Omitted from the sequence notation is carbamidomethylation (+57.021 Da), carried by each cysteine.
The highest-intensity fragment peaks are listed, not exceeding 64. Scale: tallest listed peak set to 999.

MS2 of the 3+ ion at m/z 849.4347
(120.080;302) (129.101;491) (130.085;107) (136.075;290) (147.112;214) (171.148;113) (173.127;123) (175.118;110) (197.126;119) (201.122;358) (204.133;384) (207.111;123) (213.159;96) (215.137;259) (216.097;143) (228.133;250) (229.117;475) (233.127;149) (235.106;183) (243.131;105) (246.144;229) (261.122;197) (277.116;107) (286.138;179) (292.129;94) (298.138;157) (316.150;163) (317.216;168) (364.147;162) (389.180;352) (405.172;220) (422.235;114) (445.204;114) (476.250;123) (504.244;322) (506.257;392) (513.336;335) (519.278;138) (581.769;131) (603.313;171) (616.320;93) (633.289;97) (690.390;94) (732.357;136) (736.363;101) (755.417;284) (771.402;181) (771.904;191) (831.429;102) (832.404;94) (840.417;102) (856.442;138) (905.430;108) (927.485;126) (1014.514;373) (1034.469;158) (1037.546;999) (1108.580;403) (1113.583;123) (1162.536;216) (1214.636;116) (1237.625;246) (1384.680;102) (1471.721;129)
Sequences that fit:
- VGDNYDKIEQVATVSANNDPVIGK (99%)
Modified residues: none
Precursor error: +6.4 ppm
Backbone bonds with an ion: 12 of 23
Annotation:
- a2, 129.10
- y1-NH3, 130.09
- imm(Y), 136.08
- y1, 147.11
- y2, 204.13
- y3, 317.22
- y5, 513.34
- b10 2+, 581.77
- y8, 856.44
- b8, 905.43
- y9, 927.49
- y10, 1014.51
- b9, 1034.47
- y11, 1113.58
- b10, 1162.54
- y12, 1214.64

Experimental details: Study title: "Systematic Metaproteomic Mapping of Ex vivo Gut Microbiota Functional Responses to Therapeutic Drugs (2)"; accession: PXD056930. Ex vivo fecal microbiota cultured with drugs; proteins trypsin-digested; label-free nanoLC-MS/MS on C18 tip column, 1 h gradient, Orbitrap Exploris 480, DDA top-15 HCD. The sample: organism: human gut metagenome; material: feces (ex vivo cultured gut microbiota). Proteins were digested with trypsin. Acquired on Orbitrap Exploris 480 with HCD.